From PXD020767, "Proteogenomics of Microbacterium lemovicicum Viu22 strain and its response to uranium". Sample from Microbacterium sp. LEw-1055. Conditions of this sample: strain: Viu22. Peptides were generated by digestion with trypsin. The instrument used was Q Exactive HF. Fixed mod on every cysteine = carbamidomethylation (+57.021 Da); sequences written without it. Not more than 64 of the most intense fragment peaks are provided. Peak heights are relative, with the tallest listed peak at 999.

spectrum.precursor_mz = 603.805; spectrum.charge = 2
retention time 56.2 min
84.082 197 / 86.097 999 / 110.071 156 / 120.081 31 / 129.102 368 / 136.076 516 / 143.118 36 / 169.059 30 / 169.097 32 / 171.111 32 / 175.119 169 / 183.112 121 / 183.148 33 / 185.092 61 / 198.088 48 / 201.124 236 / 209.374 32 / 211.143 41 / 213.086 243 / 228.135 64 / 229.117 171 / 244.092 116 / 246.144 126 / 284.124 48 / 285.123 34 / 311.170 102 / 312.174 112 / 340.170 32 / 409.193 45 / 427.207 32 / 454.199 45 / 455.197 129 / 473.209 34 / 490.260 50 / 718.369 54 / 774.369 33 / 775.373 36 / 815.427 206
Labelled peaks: 86.10 imm. L/I, 136.08 imm. Y, 175.12 y1, 185.09 int PD-CO, 201.12 a2, 213.09 int PD, 229.12 b2, 490.26 y4, 718.37 y6, 815.43 y7
Possible identities:
1) EVYPDITVDR - 0.99
Modifications: none | Calculated monoisotopic mass: 1205.5928 Da | Cleavages seen: 5 of 9 | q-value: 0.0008